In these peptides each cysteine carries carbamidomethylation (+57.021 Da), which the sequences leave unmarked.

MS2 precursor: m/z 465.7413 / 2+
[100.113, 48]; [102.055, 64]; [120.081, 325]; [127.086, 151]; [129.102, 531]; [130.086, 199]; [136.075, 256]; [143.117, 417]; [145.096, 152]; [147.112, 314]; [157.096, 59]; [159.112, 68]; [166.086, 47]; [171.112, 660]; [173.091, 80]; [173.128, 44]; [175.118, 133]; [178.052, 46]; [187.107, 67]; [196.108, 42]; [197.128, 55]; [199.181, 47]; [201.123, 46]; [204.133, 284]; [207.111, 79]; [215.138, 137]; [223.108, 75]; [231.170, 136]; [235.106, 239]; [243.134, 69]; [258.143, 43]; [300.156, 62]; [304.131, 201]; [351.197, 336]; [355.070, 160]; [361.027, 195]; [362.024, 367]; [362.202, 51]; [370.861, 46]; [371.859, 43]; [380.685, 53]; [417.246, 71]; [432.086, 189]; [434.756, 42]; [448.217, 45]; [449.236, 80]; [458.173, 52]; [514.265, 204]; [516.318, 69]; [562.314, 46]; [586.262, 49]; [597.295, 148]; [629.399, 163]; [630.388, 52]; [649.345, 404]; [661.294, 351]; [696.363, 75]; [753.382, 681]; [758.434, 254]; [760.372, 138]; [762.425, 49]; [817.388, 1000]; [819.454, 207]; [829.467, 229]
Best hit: IGVM(+15.99)YFGK
Conf.: very strong, 99%
Alternatives: none in contention
Formula: C44H67N9O11S; Calculated mass: 929.4681 Da; Mass error: -0.0 ppm; Explained intensity: 49%; Backbone bonds with an ion: 7 of 7; Protein match: Oligopeptide transport ATP-binding protein OppF (oppF, P24137); Measured neutral mass: 929.468 Da; Stretches of unproven order: none
Assignments: {"y1": 147.112, "y2": 204.133, "y3": 351.197, "y4": 514.265, "y5": 661.294, "y6": 760.372, "y6++": 380.685, "y7": 817.388, "b2": 171.112, "y1-H2O": 129.102, "y1-NH3": 130.086, "y2-NH3": 187.107, "a2": 143.117, "internal GV": 157.096, "internal GVM(+15.99)": 304.131, "internal M(+15.99)YF": 458.173, "immonium F": 120.081, "immonium Y": 136.075}
Apparently also in the isolation window: VAELVLER (2+, m/z 464.78): y1 175.118, b3 300.156, y3 417.246, y5 629.399, y6 758.434

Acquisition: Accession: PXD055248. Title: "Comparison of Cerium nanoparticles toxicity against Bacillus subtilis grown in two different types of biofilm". Species sampled: Bacillus subtilis. The study compares the proteome of Bacillus subtilis grown in two biofilm modes, pellicle biofilm and swarming, and the bacterial response to cerium oxide and SiO2 nanoparticles at high and low concentrations in each mode. Shotgun proteomics was used to find differences linked to growth mode, such as sporulation, and to nanoparticle exposure, such as iron homeostasis. The sample: strain: NCIB3610. Proteins were digested with trypsin. Instrument for these spectra: Q Exactive.